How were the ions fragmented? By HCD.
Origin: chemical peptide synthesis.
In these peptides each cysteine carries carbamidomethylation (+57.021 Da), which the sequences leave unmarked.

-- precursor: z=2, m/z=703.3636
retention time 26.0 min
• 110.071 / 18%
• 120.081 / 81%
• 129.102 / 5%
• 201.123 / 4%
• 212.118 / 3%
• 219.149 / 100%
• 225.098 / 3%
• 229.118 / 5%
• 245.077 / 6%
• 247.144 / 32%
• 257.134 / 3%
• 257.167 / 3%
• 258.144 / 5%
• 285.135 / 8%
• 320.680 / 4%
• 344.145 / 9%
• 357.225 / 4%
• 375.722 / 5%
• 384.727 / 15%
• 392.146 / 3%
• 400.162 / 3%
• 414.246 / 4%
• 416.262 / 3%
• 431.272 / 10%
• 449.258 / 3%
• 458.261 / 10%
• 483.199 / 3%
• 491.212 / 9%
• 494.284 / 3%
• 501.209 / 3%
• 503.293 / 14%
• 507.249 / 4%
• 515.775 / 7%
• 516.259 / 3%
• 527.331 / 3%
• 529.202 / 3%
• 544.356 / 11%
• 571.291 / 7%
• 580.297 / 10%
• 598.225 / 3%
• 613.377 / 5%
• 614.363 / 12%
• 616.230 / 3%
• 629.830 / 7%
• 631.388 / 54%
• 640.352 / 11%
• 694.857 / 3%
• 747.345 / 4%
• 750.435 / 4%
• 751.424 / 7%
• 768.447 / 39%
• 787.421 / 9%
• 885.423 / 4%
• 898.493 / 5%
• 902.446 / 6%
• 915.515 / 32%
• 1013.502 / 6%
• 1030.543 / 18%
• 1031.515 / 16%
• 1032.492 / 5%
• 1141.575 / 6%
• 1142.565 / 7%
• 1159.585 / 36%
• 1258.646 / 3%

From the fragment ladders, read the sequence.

Precursor neutral mass is 1404.713 Da (m/z 703.3636, charge state 2+).

y series, C-terminal residue first, counted from water plus a proton (19.018):
y 431.272: +412.254 = a gap, not read here
y 544.356: +113.084 = L/I
y 631.388: +87.032 = S
y 768.447: +137.059 = H
y 915.515: +147.068 = F
y 1030.543: +115.028 = D
y 1159.585: +129.042 = E
y 1258.646: +99.061 = V
Step from the final y ion to the whole peptide (MH+): 147.07 = F

b ladder, read from the N-terminal end, beginning with a proton (1.007):
b2 247.144: +246.137 = maybe F + V; order not shown
b4 491.212: +244.068 = maybe D + E; order not shown

Sequence with mass gaps: FVEDFHSL[412.254 Da]. Leu and Ile weigh the same, so both are written L.

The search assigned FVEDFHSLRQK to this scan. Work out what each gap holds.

Gap 412.254 -> RQK (412.255)
The peptide's calculated mass is 1404.715 Da.

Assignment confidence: near certain
What each peak is:
immonium H: 110.071
immonium F: 120.081
y1-H2O: 129.102
SL internal: 201.123
a2: 219.149
HS internal: 225.098
VE internal: 229.118
ED internal: 245.077
b2: 247.144
y2-NH3: 258.144
FH internal: 285.135
VED internal: 344.145
SLR internal: 357.225
y6-H2O(2+): 375.722
y6(2+): 384.727
EDF internal: 392.146
DFH internal: 400.162
y3-NH3: 414.246
y3: 431.272
y7-H2O(2+): 449.258
y7(2+): 458.261
b4: 491.212
HSLR internal: 494.284
y8(2+): 515.775
y4-NH3: 527.331
EDFH internal: 529.202
y4: 544.356
y9-H2O(2+): 571.291
y9(2+): 580.297
y5-H2O: 613.377
y5-NH3: 614.363
y10(2+): 629.830
y5: 631.388
precursor-NH3(2+): 694.857
y6-H2O: 750.435
y6-NH3: 751.424
y6: 768.447
y7-NH3: 898.493
y7: 915.515
y8: 1030.543
y9-H2O: 1141.575
y9-NH3: 1142.565
y9: 1159.585
y10: 1258.646